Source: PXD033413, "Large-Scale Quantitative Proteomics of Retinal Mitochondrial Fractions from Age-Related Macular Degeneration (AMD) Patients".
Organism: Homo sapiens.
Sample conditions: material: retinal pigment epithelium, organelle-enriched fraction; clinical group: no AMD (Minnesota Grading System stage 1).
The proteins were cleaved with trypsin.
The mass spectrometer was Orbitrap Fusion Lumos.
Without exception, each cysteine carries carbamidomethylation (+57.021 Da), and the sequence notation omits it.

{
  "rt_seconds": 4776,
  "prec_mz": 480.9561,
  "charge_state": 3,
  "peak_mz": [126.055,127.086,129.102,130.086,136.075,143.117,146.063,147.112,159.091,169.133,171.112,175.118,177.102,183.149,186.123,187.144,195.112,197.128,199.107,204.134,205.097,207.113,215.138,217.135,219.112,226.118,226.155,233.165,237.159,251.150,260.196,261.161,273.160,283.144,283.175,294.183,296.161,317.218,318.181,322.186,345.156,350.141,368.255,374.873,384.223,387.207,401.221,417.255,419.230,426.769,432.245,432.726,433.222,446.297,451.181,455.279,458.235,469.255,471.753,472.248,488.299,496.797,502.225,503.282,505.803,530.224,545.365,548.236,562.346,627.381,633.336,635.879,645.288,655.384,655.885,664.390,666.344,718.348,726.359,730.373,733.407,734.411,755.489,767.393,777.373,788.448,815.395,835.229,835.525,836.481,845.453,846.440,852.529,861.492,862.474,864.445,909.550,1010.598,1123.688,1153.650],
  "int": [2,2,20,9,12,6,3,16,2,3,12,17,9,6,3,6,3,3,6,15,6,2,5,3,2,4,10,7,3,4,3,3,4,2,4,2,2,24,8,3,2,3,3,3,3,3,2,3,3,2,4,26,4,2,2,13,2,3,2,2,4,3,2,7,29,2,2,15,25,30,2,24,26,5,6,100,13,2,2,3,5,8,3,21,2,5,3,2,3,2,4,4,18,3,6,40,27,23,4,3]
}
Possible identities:
  IGFLTGPKPLIER (confident)
Theoretical neutral mass: 1439.8500 Da
Precursor error: -2.5 ppm
Matched intensity: 49%
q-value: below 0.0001
Species: Homo sapiens
Neutral mass: 1439.846 Da
Annotation: 175.118 (y1), 627.381 (y5), 852.529 (y7), 426.769 (y7^2), 909.550 (y8), 455.279 (y8^2), 1010.598 (y9), 505.803 (y9^2), 1123.688 (y10), 562.346 (y10^2), 635.879 (y11^2), 664.390 (y12^2), 171.112 (b2), 318.181 (b3), 496.797 (y9-H2O^2), 655.384 (y12-H2O^2), 143.117 (a2), 177.102 (int GF-CO), 187.144 (int LT-CO), 197.128 (int LT-H2O), 205.097 (int GF), 215.138 (int LT), 226.155 (int PK), 233.165 (int FL-CO), 261.161 (int FL), 283.175 (int GPK), 384.223 (int TGPK), 419.230 (int GFLT), 655.885 (y12-H2O^2 isotope)